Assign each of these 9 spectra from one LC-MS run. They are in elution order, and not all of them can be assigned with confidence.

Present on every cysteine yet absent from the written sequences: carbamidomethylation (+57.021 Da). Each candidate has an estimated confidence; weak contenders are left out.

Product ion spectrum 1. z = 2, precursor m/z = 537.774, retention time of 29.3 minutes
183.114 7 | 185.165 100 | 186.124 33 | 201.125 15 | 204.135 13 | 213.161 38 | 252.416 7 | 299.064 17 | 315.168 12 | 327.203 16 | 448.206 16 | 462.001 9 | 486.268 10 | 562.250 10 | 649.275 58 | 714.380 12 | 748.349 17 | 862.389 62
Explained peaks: y2 = 204.135, y4 = 448.206, y5 = 562.250, y6 = 649.275, y7 = 748.349, y8 = 862.389, b2 = 213.161, b3 = 327.203, y2-H2O = 186.124, y3-H2O = 315.168, a2 = 185.165
Interpretation: VLNVSNDEGK 99%
Modified residues: none
Matched intensity: 83%
Bond coverage: 6 of 9

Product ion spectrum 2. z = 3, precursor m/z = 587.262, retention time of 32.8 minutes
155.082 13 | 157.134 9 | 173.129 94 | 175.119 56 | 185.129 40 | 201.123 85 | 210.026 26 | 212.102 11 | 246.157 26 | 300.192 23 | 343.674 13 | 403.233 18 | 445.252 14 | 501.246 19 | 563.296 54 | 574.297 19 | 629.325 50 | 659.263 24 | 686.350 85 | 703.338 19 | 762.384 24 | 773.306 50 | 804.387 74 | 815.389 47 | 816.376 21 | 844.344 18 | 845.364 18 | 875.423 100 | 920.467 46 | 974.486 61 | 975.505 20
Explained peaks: y1 = 175.119, y3 = 403.233, y5 = 629.325, y6 = 686.350, y6 2+ = 343.674, y7 = 815.389, b5 = 659.263, b6 = 773.306, b7 = 844.344
Interpretation: EREEDNATEGPELDR 99%
Modified residues: none
Matched intensity: 31%
Bond coverage: 8 of 14

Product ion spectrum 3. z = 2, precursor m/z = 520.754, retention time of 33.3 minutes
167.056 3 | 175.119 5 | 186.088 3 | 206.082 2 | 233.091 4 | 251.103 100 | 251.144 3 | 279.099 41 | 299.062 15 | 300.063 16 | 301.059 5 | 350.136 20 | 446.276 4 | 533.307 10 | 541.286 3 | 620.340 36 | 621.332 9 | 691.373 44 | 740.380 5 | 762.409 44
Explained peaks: y1 = 175.119, y4 = 446.276, y5 = 533.307, y6 = 620.340, y7 = 691.373, y8 = 762.409, b2 = 279.099, b3 = 350.136, a2 = 251.103
Interpretation: DYAASSGTLR 99%
Modified residues: none
Matched intensity: 82%
Bond coverage: 6 of 9

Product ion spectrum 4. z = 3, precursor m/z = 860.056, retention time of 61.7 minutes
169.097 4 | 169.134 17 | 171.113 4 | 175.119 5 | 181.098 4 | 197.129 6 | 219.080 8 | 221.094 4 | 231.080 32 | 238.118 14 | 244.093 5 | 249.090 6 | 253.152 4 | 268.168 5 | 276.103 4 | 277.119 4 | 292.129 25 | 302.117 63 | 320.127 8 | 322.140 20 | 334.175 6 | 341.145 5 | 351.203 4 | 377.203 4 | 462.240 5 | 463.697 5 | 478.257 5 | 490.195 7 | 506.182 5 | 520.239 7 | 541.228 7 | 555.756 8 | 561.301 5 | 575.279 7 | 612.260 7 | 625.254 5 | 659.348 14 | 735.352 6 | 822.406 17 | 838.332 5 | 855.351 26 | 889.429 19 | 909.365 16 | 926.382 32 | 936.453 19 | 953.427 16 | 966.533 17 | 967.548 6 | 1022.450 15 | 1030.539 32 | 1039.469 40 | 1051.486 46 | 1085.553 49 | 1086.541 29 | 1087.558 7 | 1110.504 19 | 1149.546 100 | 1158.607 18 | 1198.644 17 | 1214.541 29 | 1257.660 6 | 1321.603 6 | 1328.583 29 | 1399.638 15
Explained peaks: y3 = 377.203, y4 = 478.257, y6 = 735.352, y8 = 953.427, y10 = 1149.546, y10 2+ = 575.279, b2 = 169.097, b5 = 541.228, b6 = 612.260, b8 = 855.351, b9 = 926.382, b10 = 1039.469, b11 = 1110.504, y8-CH4SO = 889.429, y10-CH4SO = 1085.553, b8-NH3 = 838.332, b9-NH3 = 909.365, b10-NH3 = 1022.450, int. APV = 268.168, int. AM(+15.99)T-H2O = 302.117, int. AM(+15.99)T = 320.127, int. PEN = 341.145
Interpretation: APENEANEAIAM(+15.99)TAPVAM(+15.99)EQTTEK 99%
Modified residues: oxidation on M12 and oxidation on M18
Matched intensity: 46%
Bond coverage: 12 of 23

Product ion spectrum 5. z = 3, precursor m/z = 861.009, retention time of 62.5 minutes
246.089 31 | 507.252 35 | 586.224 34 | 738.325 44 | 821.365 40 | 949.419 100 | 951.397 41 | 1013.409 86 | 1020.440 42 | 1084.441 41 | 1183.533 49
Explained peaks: y5 = 507.252, y7 = 738.325, y10 = 1013.409, y11 = 1084.441, b2 = 246.089
Interpretation: MNYQDNYGNAYYAGAM(+15.99)CASSGTR 60%; none of these 40%

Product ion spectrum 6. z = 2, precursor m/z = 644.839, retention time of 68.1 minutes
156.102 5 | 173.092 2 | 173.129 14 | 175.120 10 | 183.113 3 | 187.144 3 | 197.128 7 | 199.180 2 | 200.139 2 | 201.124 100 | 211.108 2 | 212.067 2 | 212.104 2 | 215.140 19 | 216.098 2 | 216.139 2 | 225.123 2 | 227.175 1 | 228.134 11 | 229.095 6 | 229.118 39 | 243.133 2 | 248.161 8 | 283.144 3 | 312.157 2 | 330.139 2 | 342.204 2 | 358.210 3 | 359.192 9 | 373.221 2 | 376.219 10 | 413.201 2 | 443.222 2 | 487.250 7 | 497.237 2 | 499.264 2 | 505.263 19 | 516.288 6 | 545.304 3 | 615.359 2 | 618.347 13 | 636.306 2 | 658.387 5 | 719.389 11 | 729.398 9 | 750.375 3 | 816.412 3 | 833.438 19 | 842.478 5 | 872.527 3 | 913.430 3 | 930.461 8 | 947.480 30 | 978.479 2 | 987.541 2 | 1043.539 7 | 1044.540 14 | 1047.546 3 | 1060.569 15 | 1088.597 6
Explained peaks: y2 = 248.161, y3 = 376.219, y4 = 505.263, y5 = 618.347, y6 = 719.389, y7 = 833.438, y8 = 947.480, y9 = 1060.569, b2 = 229.118, b3 = 342.204, y3-H2O = 358.210, y3-NH3 = 359.192, y4-H2O = 487.250, y7-NH3 = 816.412, y8-NH3 = 930.461, y9-NH3 = 1043.539, b2-H2O = 211.108, a2 = 201.124, int. TL-CO = 187.144, int. TL-H2O = 197.128, int. IL-CO = 199.180, int. LN-CO = 200.139, int. TL = 215.140, int. NT = 216.098, int. IL = 227.175, int. LN = 228.134, int. NN = 229.095, int. NNT = 330.139, int. LNNT = 443.222
Interpretation: DILNNTLEQTK 99%
Modified residues: none
Matched intensity: 74%
Bond coverage: 8 of 10
Likely also present: EISDLNVNNLR (2+, m/z 643.84): y1 = 175.120, b2 = 243.133, y4 = 516.288, y5 = 615.359, y6 = 729.398, y9 = 1044.540

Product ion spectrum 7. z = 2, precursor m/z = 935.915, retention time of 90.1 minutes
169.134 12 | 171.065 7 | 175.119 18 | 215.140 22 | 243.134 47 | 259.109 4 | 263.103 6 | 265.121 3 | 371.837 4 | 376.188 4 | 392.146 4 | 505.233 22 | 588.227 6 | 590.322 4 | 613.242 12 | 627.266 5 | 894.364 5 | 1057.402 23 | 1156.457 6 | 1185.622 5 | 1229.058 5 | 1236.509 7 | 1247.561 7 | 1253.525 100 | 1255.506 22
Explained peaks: y1 = 175.119, y4 = 613.242, y9 = 1057.402, y11 = 1253.525, y11 2+ = 627.266, b2 = 243.134, b4 = 505.233, y11-NH3 = 1236.509, a2 = 215.140, int. FD = 263.103, int. FDI = 376.188, int. EFD = 392.146
Interpretation: LEFDIPVGTNGDCYDR 90%
Modified residues: only the fixed ones
Matched intensity: 75%
Bond coverage: 6 of 15

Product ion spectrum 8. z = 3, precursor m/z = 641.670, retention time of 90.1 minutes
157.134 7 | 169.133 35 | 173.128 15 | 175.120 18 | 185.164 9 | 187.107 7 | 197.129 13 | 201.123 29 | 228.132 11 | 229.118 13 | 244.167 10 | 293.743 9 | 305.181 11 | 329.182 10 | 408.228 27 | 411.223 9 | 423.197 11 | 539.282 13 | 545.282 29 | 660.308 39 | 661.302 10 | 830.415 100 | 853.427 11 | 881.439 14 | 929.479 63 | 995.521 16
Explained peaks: y4 = 408.228, y5 = 545.282, y6 = 660.308, y8 = 830.415, y9 = 929.479, b2 = 197.129, b4 = 411.223, b9 = 881.439, y2-NH3 = 187.107, a2 = 169.133, int. ID-CO = 201.123, int. NL = 228.132, int. ID = 229.118, int. GIDH = 423.197, int. PVDNL = 539.282
Interpretation: VPVDNLEGGIVGIDHFGGK 90%
Modified residues: none
Matched intensity: 77%
Bond coverage: 8 of 18

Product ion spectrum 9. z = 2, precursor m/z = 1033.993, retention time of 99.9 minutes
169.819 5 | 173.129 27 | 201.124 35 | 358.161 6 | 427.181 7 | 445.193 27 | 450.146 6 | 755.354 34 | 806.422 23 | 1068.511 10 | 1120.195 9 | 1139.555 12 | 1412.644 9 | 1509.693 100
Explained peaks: y7 = 806.422, y9 = 1068.511, y10 = 1139.555, y13 = 1412.644, y14 = 1509.693, y14 2+ = 755.354, b2 = 201.124, b4 = 445.193, b4-H2O = 427.181, a2 = 173.129, int. IED = 358.161
Interpretation: SIEDLPGSEAFDTASCIVR 90%
Modified residues: only the fixed ones
Matched intensity: 94%
Bond coverage: 7 of 18

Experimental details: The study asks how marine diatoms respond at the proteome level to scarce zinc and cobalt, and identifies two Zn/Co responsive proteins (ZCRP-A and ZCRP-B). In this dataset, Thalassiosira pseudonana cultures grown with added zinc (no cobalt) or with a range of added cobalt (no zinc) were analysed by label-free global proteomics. The sample: organism: Thalassiosira pseudonana; strain: CCMP1335; material: whole cells; treatment: cobalt added (no zinc); time: log phase; medium: EDTA-buffered trace metal seawater medium. Enzyme: trypsin. Source instrument: Q Exactive.